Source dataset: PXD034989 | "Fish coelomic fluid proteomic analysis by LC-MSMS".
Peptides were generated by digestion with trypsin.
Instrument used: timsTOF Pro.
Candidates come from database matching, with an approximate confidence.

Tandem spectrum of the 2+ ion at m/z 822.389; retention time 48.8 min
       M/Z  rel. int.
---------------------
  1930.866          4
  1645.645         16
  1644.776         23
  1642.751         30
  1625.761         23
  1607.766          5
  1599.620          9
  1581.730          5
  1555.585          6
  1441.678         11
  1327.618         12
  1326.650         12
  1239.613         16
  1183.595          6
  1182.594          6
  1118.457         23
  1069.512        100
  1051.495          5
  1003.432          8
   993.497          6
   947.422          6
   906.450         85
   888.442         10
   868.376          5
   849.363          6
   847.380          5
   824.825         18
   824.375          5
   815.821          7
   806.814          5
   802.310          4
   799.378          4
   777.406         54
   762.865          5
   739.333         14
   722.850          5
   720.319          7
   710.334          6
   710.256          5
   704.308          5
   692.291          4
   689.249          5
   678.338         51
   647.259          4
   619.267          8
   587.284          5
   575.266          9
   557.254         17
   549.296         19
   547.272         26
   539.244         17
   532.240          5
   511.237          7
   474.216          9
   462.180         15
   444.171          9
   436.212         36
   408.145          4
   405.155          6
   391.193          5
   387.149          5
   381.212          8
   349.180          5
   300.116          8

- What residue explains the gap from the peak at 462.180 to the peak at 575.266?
  gap=113.086; residue=leucine or isoleucine (L/I); residue mass=113.084

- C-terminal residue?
  Arginine (R).

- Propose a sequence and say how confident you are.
  TTDSGLYEVEISSSR
Estimated confidence: almost certain, 99%

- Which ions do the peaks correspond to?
  300.116 = b3-H2O; 349.180 = y3; 387.149 = b4-H2O; 405.155 = b4; 436.212 = y4; 444.171 = b5-H2O; 462.180 = b5; 547.272 = a6; 549.296 = y5; 557.254 = b6-H2O; 575.266 = b6; 678.338 = y6; 720.319 = b7-H2O; 762.865 = y14-H2O²⁺; 777.406 = y7; 849.363 = b8-H2O; 888.442 = y8-H2O; 906.450 = y8; 1051.495 = y9-H2O; 1069.512 = y9; 1182.594 = y10; 1183.595 = y10 13C; 1239.613 = y11; 1326.650 = y12; 1441.678 = y13

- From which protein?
  Contactin-1-like isoform X1 (LOC113040288, A0A6P6J2W9, Carassius auratus), residues 202 to 216 (not unique: other genes encoding it, 3).

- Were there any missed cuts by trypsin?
  Zero.

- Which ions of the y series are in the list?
  y3, y4, y5, y6, y7, y8, y9, y10, y11, y12 and y13.

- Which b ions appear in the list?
  b4, b5 and b6.